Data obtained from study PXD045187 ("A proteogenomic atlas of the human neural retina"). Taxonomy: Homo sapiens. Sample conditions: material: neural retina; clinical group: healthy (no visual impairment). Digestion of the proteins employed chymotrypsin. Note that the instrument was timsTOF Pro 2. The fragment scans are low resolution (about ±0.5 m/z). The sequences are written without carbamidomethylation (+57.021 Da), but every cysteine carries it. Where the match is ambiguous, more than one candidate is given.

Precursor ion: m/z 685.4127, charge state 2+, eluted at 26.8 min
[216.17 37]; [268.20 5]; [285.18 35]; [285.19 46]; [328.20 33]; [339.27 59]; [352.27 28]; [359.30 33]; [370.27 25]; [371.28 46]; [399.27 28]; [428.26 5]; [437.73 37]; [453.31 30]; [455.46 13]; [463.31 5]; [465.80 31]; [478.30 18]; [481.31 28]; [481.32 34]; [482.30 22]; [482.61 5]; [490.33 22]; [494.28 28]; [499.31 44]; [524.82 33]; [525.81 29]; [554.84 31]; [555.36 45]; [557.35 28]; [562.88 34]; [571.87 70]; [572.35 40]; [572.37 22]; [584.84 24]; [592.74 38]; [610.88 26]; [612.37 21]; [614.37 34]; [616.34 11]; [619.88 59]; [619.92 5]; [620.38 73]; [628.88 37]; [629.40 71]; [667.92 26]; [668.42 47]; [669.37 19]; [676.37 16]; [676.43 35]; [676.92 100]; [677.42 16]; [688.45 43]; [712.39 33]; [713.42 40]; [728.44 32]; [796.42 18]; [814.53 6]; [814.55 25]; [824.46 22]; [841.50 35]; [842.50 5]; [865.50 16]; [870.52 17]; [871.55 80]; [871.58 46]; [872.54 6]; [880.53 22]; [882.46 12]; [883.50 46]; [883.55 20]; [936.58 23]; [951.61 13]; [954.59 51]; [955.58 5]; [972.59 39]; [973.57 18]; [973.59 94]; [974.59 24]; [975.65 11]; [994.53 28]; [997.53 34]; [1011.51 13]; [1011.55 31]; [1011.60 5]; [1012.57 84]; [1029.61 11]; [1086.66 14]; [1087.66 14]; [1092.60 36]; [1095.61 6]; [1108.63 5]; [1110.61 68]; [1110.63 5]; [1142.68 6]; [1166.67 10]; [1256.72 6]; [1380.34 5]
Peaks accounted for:
  268.20 b3-17
  285.19 b3
  359.30 y3
  370.27 a4
  481.32 b5-18
  490.33 y4
  499.31 b5
  571.87 y11^2+
  628.88 y12^2+
  676.43 prec-18^2+
  814.55 y7
  871.55 y8
  880.53 b9
  972.59 y9
  973.57 y9 isotope
  994.53 b10-17
  1011.55 b10
  1092.60 b11-18
  1110.61 b11
  1142.68 y11
  1256.72 y12
Match: LNGLTGKPVMVKL [secure, 99%]
Modifications: none | Chemical formula: C62H112N16O16S | Share of listed intensity explained: 25% | Bonds covered: 9 of 12 | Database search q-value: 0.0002 | Organism: Homo sapiens | Stretches of unproven order: K7-V9, K12-L13